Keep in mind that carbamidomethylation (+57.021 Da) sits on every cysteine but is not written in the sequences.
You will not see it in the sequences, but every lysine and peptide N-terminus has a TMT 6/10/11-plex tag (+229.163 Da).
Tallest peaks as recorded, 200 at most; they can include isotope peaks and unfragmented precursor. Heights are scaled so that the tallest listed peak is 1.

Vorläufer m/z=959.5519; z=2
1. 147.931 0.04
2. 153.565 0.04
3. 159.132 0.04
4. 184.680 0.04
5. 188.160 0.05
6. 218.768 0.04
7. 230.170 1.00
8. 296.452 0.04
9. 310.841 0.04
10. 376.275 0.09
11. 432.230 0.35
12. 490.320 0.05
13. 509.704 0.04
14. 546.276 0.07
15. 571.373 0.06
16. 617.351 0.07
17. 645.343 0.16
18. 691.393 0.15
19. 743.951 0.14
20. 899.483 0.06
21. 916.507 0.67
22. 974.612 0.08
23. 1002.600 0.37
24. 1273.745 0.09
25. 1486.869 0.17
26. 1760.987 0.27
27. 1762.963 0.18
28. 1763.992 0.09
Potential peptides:
* SDGGVKPQSNNK: 0.99
Modified residues: only the fixed ones; Chemical formula: C73[13C]12H143N20[15N]3O26; Matched intensity: 78%; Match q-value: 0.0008; Observed mass: 1917.089 Da
Identified fragments:
m/z 230.17: intact tag
m/z 916.51: y6
m/z 1002.60: b6
m/z 432.23: b2
m/z 1486.87: y10
m/z 645.34: b5
m/z 691.39: y4
m/z 743.95: y10++
m/z 1273.75: y7
m/z 376.28: y1
m/z 974.61: a6
m/z 617.35: a5
m/z 546.28: b4
m/z 899.48: y6-NH3
m/z 490.32: y2

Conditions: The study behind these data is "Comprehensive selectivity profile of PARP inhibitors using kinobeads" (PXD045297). Source species: Homo sapiens. Sample details: material: lysate mix of HEK293, K-562, HepG2 cells and placenta; method: kinobeads pull-down, TMT labelled. Proteolysis: trypsin.